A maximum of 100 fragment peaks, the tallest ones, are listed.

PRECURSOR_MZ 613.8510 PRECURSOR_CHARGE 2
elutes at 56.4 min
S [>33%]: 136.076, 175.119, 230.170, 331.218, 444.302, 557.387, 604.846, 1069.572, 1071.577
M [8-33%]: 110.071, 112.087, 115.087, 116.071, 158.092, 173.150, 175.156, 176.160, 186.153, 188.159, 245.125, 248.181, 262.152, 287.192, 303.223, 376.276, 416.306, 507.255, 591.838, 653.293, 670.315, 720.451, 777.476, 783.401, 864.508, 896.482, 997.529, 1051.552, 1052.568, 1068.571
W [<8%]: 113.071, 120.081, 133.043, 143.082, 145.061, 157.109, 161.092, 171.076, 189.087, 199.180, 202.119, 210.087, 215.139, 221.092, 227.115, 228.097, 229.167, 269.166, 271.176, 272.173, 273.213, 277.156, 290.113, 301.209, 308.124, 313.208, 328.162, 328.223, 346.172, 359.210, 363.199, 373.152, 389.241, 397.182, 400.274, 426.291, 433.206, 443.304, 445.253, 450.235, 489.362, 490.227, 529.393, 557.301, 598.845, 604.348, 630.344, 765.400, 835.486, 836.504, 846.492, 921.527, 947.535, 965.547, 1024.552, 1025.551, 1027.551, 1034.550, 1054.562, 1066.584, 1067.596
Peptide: [TMT6plex]-TIIYGSTSR [favoured, 65%] / [TMT6plex]-TLIYGSTSR [outside chance, 35%]
I/L variants: identical fragment masses.
Observed mass: 1225.687 Da
Annotated peaks for the first candidate: Imm-R-NH3 = 112.087, Imm-Y = 136.076, int GS = 145.061, y1-H2O = 157.109, y1-NH3 = 158.092, int ST-CO = 161.092, int ST-H2O = 171.076, y1 = 175.119, int ST = 189.087, int YG = 221.092, tag ion = 230.170, y2-NH3 = 245.125, y2 = 262.152, int IY = 277.156, int YGS-H2O = 290.113, a1 = 303.223, int YGS = 308.124, b1 = 331.218, y3-NH3 = 346.172, y3 = 363.199, a2 = 416.306, b2-H2O = 426.291, y4-NH3 = 433.206, b2 = 444.302, y4 = 450.235, y5-NH3 = 490.227, y5 = 507.255, a3 = 529.393, b3 = 557.387, p-H2O²⁺ = 604.846, y6-NH3 = 653.293, y6 = 670.315, b4 = 720.451, y7-H2O = 765.400, b5 = 777.476, y7 = 783.401, a6 = 836.504, b6-H2O = 846.492, b6 = 864.508, y8 = 896.482, b7-H2O = 947.535, b7 = 965.547, b8 = 1052.568

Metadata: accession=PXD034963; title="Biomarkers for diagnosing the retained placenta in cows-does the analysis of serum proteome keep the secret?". Species of origin: Bos taurus. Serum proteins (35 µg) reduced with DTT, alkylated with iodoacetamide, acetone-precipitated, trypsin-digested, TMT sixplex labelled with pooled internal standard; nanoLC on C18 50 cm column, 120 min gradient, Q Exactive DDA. Proteins were proteolysed with trypsin. For these measurements the instrument was Q Exactive.